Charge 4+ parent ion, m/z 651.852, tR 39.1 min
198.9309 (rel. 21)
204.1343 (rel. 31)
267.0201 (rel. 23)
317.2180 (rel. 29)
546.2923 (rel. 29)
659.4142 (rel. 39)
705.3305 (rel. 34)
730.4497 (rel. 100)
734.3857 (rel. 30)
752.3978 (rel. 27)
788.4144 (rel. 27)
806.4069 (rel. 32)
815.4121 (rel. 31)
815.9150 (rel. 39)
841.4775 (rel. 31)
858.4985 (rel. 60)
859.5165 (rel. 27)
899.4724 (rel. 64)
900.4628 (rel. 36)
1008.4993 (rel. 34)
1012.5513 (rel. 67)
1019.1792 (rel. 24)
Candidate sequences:
1. HIATDLTFIKWM[Oxidation]SSVQAQTILGK (high)
Mods: oxidation on M12 | Chemical formula: C118H190N30O34S | Theoretical neutral mass: 2603.3781 Da | Explained intensity: 69% | From protein: Putative ABC transporter-binding protein (FEAC_27220, A0A0D8FQH5) | Protein positions: 340-362 | Measured neutral mass: 2603.379 Da
Fragment annotation: y2 = 204.1343, y3 = 317.2180, y6 = 659.4142, y7 = 730.4497, b7-H2O = 734.3857, b7 = 752.3978, y14-NH3++ = 788.4144, b14-H2O++ = 815.4121, b14-NH3++ = 815.9150, y8-NH3 = 841.4775, y8 = 858.4985, b8 = 899.4724, b9 = 1012.5513

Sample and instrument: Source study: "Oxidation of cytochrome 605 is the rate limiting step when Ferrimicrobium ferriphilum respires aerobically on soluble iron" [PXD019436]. The biological source of the sample is Ferrimicrobium acidiphilum DSM 19497. Sample conditions: strain: DSM 19497; material: cells. The peptides result from digestion with trypsin. Measured on Orbitrap Fusion (HCD).